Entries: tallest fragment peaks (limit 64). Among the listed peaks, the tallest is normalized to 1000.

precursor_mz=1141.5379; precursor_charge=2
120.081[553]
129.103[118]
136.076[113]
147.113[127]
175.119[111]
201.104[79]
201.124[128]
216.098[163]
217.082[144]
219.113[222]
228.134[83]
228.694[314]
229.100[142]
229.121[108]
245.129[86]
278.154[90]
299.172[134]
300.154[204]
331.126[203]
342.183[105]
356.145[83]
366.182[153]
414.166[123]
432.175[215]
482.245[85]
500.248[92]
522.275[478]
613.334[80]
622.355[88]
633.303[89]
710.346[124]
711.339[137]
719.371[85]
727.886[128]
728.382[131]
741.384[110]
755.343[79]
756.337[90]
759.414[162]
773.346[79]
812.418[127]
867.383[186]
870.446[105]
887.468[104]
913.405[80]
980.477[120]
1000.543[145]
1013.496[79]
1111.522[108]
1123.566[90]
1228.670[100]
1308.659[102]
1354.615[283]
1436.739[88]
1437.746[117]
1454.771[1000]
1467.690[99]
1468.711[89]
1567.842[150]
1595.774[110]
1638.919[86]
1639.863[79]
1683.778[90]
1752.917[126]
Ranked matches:
1) FAFFSSGALGWMISEEPFMK (prob. 99%)
Mods: none; Formula: C109H152N22O28S2; Mass error: +1.1 ppm; Matched intensity: 32%; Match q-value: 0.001; Neutral mass: 2281.061 Da
Fragment ions: 120.081 imm. F; 129.103 y(1)-H2O+; 147.113 y(1)+; 201.104 b(2)-H2O+; 219.113 b(2)+; 278.154 y(2)+; 299.172 int(GALG); 356.145 int(EEP); 366.182 b(3)+; 522.275 y(4)+; 633.303 y(5)-H2O+; 867.383 y(7)+; 980.477 y(8)+; 1111.522 y(9)+; 1354.615 y(11)+; 1467.690 y(12)+; 1595.774 y(14)+
Probably co-isolated: TNDTPMIGTLAGANSLLNALPEEVIQHTFNLK, 3+, precursor 1141.59. Ions: 216.098 b(2)+; 331.126 b(3)+; 432.175 b(4)+; 622.355 y(5)+; 759.414 y(6)+; 773.346 b(7)+; 887.468 y(7)+; 1228.670 y(10)+; 1454.771 y(12)+; 1567.842 y(13)+

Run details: Proteolytic enzyme: trypsin. Measured on Q Exactive HF (HCD).